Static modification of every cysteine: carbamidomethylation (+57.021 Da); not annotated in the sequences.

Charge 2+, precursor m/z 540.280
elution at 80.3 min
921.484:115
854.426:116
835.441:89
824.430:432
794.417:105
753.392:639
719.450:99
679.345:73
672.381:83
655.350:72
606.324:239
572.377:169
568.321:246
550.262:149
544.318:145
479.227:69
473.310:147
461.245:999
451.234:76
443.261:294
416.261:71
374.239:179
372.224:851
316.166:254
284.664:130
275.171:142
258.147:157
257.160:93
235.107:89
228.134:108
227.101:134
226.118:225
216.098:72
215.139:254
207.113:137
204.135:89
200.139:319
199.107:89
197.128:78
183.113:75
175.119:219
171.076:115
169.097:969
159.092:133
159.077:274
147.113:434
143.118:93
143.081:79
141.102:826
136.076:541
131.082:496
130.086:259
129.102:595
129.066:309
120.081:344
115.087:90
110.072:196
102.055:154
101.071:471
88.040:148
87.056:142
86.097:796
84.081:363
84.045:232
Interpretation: SAPAFYAPQK
Estimated probability: 0.99
Formula: C51H74N12O14; Calculated monoisotopic mass: 1078.5447 Da; Bond coverage: 8 of 9; Organism: Homo sapiens
Peak assignments:
ion	m/z
y8 2+	461.245
y3	372.224
y6	753.392
y1-H2O	129.102
imm(Y)	136.076
a2	131.082
imm(Q)	101.071
y1	147.113
y7	824.430
imm(K-NH3)	84.081
imm(F)	120.081
y4	443.261
b2	159.077
y1-NH3	130.086
internal PAF	316.166
y5	606.324
imm(Q-NH3)	84.045
y2-NH3	258.147
internal PAFYA	550.262
y2	275.171
y8	921.484
a3	228.134
y2-H2O	257.160
internal PAFY	479.227

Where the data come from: Source organism: Homo sapiens. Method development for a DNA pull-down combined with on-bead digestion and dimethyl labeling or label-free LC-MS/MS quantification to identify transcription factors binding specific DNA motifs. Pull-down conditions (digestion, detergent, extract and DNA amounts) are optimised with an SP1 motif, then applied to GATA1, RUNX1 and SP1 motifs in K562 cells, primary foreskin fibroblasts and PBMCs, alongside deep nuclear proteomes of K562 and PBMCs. Fragmentation used: HCD.